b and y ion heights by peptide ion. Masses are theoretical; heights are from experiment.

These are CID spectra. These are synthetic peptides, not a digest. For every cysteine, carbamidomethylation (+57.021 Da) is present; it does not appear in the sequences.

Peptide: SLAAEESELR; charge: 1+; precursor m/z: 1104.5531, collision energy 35
343.198;20 [b4] 417.246;80 [y3] 472.240;40 [b5] 504.278;979 [y4] 601.283;90 [b6]
633.320;999 [y5] 688.315;50 [b7] 762.363;70 [y6] 817.357;60 [b8] 833.400;200 [y7]
904.437;310 [y8] 930.441;90 [b9] 1017.521;80 [y9]

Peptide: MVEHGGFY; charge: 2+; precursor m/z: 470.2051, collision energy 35
182.081;470 [y1] 231.116;180 [b2] 249.112;10 [b4²⁺] 329.150;150 [y2] 355.151;20 [y6²⁺]
360.159;20 [b3] 379.668;40 [b7²⁺] 386.171;10 [y3] 404.685;30 [y7²⁺] 443.193;60 [y4]
497.218;50 [b4] 554.239;20 [b5] 580.251;60 [y5] 611.261;180 [b6] 709.294;579 [y6]
758.329;999 [b7] 808.362;230 [y7]

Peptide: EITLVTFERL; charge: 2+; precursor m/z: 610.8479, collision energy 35
243.134;40 [b2] 288.203;50 [y2] 344.182;40 [b3] 417.246;120 [y3] 439.261;310 [y7²⁺]
457.266;80 [b4] 489.785;50 [y8²⁺] 545.301;270 [b9²⁺] 546.327;190 [y9²⁺] 556.334;220 [b5]
564.314;300 [y4] 657.382;80 [b6] 665.362;999 [y5] 764.430;440 [y6] 804.450;20 [b7]
877.514;90 [y7] 933.493;30 [b8] 978.562;210 [y8] 1089.594;20 [b9]

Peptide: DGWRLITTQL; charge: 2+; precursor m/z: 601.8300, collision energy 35
260.160;140 [y2] 314.664;10 [b5²⁺] 359.135;20 [b3] 361.208;120 [y3] 371.206;10 [b6²⁺]
421.730;20 [b7²⁺] 462.256;480 [y4] 472.253;60 [b8²⁺] 515.236;90 [b4] 536.283;509 [b9²⁺]
544.317;20 [y9²⁺] 575.340;150 [y5] 628.320;70 [b5] 688.424;60 [y6] 741.404;999 [b6]
842.452;310 [b7] 844.525;50 [y7] 943.500;230 [b8] 1071.558;60 [b9]

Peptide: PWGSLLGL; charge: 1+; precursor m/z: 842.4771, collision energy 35
284.139;90 [b2] 302.207;20 [y3] 341.161;170 [b3] 428.193;130 [b4] 502.324;20 [y5]
541.277;320 [b5] 559.345;50 [y6] 654.361;999 [b6] 711.382;220 [b7] 745.424;60 [y7]

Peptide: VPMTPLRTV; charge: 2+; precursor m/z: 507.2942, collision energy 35
197.128;50 [b2] 293.190;70 [y5²⁺] 328.169;30 [b3] 375.235;10 [y3] 398.231;10 [b7²⁺]
409.234;20 [y7²⁺] 429.217;130 [b4] 448.755;350 [b8²⁺] 457.760;999 [y8²⁺] 488.319;20 [y4]
585.372;490 [y5] 686.420;220 [y6] 817.460;220 [y7] 914.513;40 [y8]

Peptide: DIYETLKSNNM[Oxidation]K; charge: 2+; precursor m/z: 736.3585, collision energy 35
229.118;37 [b2] 294.148;74 [y2] 392.182;111 [b3] 408.191;37 [y3] 476.250;74 [y8²⁺]
521.224;111 [b4] 522.234;111 [y4] 540.771;111 [y9²⁺] 589.788;37 [b10²⁺] 609.266;666 [y5]
622.272;999 [b5] 663.306;37 [b11²⁺] 678.845;296 [y11²⁺] 850.445;296 [y7] 950.483;74 [b8]
951.493;407 [y8] 1064.526;74 [b9] 1080.535;148 [y9] 1178.569;74 [b10] 1243.599;74 [y10]